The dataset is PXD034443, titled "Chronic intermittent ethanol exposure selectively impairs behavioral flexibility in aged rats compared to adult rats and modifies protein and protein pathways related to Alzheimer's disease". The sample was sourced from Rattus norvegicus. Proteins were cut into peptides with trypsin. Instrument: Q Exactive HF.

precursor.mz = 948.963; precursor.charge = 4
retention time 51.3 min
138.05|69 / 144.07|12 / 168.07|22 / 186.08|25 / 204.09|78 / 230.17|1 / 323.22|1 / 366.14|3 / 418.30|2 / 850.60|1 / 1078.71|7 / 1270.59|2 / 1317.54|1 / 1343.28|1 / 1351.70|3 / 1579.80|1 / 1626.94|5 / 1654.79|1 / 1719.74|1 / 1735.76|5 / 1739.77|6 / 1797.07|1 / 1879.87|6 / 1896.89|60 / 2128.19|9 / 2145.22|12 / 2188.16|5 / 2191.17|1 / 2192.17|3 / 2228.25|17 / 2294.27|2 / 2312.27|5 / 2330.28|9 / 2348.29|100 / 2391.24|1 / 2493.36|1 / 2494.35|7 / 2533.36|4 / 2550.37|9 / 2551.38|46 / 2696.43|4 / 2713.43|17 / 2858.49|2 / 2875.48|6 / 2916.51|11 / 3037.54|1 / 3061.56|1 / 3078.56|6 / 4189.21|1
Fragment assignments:
* 138.05 = HexNAc fragment
* 144.07 = HexNAc fragment
* 168.07 = HexNAc-2H2O
* 186.08 = HexNAc-H2O
* 204.09 = HexNAc
* 366.14 = HexHexNAc
* 418.30 = b1
* 850.60 = b2
* 1078.71 = b4
* 2145.22 = Y0
* 2348.29 = Y1
* 2494.35 = Y1+Fuc
* 2551.38 = Y2
* 2713.43 = Y3
* 2875.48 = Y4
* 3037.54 = Y5
Ranked matches:
- [TMTpro]-IK[TMTpro]LDN[Glycan:HexNAc5Hex3Fuc1]YSTQELGR (prob. 90%)
Molecular formula: C146[13C]14H264N26[15N]4O73
Calculated mass: 3791.8219 Da
Matched intensity: 69%
Backbone bonds with an ion: 3 of 12
Source protein: 5'-nucleotidase (Nt5e, P21588)
Location: 331-343
Protein's organism: Rattus norvegicus
Stretches of unproven order: L3-D4, N5-R13